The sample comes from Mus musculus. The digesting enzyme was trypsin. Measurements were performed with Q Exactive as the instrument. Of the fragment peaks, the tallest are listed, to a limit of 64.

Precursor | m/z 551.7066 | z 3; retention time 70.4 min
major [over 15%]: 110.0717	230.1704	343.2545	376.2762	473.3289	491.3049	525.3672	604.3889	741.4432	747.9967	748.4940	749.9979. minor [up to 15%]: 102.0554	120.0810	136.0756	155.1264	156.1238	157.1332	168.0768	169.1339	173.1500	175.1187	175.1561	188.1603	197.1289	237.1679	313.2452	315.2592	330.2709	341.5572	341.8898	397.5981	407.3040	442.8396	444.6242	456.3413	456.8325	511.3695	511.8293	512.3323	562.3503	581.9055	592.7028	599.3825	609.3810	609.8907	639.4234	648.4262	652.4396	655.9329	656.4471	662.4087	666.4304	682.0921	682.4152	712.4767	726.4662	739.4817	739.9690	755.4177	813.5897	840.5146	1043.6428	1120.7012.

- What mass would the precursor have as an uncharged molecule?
  1652.098 Da, obtained as 3 × (m/z − 1.00728).

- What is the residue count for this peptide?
  Residue count: 8.

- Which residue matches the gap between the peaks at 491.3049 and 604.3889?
  The residue mass of leucine or isoleucine (L/I) is 113.0841, which matches the gap of 113.0840.

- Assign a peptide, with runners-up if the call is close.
  #1 (+229.16)-LIK(+229.16)VHLDK(+229.16) (prob. 99%)

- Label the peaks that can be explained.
  110.0717 imm H, 230.1704 whole tag, 315.2592 a1, 343.2545 b1, 376.2762 y1, 407.3040 b3^2, 456.3413 b2, 456.8325 b4^2, 491.3049 y2, 525.3672 b5^2, 581.9055 b6^2, 599.3825 y6^2, 604.3889 y3, 639.4234 b7^2, 655.9329 y7^2, 741.4432 y4, 813.5897 b3, 840.5146 y5

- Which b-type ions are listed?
  b1, b2, b3, b4, b5, b6 and b7.

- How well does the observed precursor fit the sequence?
  The calculated m/z comes out at 551.7059, for an error of +1.3 ppm.

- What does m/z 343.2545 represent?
  The m/z 343.2545 peak is b1, meaning the first residue (L), charge 1+.